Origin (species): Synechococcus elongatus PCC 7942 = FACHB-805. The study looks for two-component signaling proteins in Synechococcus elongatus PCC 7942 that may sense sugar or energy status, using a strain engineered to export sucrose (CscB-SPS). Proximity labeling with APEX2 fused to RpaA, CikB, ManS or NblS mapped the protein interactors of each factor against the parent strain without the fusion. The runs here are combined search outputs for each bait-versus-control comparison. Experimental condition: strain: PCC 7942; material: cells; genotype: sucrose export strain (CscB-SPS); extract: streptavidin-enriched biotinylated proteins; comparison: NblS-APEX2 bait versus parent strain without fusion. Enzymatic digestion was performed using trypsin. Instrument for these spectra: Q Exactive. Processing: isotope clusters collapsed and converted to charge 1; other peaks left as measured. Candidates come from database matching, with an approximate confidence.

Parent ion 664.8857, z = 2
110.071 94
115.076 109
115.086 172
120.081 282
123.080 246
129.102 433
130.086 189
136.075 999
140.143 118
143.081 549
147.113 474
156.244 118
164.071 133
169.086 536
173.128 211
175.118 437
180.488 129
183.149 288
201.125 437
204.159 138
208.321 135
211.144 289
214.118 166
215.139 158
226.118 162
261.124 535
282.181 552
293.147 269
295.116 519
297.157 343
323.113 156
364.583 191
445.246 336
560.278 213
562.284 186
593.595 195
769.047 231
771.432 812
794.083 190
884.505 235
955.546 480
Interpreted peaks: [(136.08, "Imm-Y"), (175.12, "y1"), (261.12, "b2"), (282.18, "internal PIA"), (445.25, "b4"), (771.43, "y6"), (884.51, "y7"), (955.55, "y8")]
Putative peptide: YPIAIPEEIKR - highly likely, 90%
Formula: C62H101N15O17; Precursor error: +5.2 ppm; Intensity explained: 35%; Bond coverage: 5 of 10; Protein's organism: Synechococcus elongatus; Measured neutral mass: 1327.757 Da